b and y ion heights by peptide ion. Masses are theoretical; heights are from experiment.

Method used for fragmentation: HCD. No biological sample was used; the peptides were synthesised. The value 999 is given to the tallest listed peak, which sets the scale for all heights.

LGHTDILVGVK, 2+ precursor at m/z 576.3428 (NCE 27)
147.1128	127	y1
171.1128	13	b2
246.1812	26	y2
303.2027	135	y3
308.1717	221	b3
375.7109	3	b7++
402.2711	52	y4
409.2194	51	b4
425.2451	6	b8++
453.7558	16	b9++
491.2900	999	y9++
503.2900	3	b10++
515.3552	39	y5
519.8007	379	y10++
524.2463	42	b5
628.4392	48	y6
637.3304	40	b6
743.4662	103	y7
750.4145	39	b7
844.5139	257	y8
849.4828	36	b8
906.5043	54	b9
981.5728	16	y9
1005.5728	29	b10
1038.5942	14	y10

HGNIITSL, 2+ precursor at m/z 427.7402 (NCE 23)
110.0706	31	immonium H
132.1019	496	y1
195.0876	32	b2
219.1339	923	y2
268.1530	181	b5++
309.1306	72	b3
318.6768	249	b6++
320.1816	270	y3
422.2146	714	b4
433.2657	10	y4
535.2987	999	b5
636.3464	549	b6
723.3784	274	b7

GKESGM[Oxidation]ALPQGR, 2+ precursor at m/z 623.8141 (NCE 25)
175.1190	27	y1
186.1237	270	b2
232.1404	69	y2
315.1663	168	b3
360.1990	33	y3
402.1983	87	b4
457.2518	999	y4
459.2198	34	b5
531.2559	69	y10++
570.3358	154	y5
595.3033	45	y11++
641.3729	189	y6
677.2923	103	b7
788.4083	60	y7
790.3763	621	b8
845.4298	153	y8
887.4291	25	b9
932.4619	292	y9
1015.4877	38	b10
1061.5044	286	y10
1072.5092	10	b11

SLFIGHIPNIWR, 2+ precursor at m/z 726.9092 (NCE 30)
175.1190	193	y1
201.1234	471	b2
348.1918	314	b3
496.7749	79	y8++
626.8511	240	y10++
655.3562	175	b6
685.3780	999	y5
768.4403	197	b7
798.4621	243	y6
935.5210	179	y7
992.5425	591	y8

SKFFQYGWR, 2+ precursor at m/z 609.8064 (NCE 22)
175.1190	68	y1
216.1343	736	b2
361.1983	40	y2
363.2027	233	b3
418.2197	125	y3
502.2429	47	y7++
510.2711	85	b4
566.2903	112	y8++
581.2831	235	y4
638.3297	63	b5
709.3416	218	y5
801.3930	58	b6
856.4100	482	y6
858.4145	23	b7
1003.4785	999	y7
1044.4938	40	b8